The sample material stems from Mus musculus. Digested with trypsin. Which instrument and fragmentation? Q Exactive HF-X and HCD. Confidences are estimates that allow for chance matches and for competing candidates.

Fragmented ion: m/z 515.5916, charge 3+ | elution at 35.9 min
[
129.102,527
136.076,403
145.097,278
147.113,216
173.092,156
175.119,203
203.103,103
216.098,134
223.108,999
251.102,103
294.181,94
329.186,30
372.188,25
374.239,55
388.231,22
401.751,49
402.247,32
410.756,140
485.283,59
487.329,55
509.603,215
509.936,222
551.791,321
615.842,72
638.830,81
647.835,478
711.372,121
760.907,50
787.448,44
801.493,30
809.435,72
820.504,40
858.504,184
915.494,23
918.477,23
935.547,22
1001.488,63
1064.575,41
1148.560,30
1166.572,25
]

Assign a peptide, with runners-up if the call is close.
SYTEEDLREKFK (confident, 99%)

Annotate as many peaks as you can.
129.10 [y1-H2O], 136.08 [imm Y], 147.11 [y1], 223.11 [a2], 251.10 [b2], 294.18 [y2], 401.75 [y6-H2O^2], 402.25 [y6-NH3^2], 410.76 [y6^2], 638.83 [y10-H2O^2], 647.84 [y10^2], 820.50 [y6], 1064.58 [y8]

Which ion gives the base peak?
m/z 223.108 = a2; the first 2 residues (SY), charge 1+, minus CO.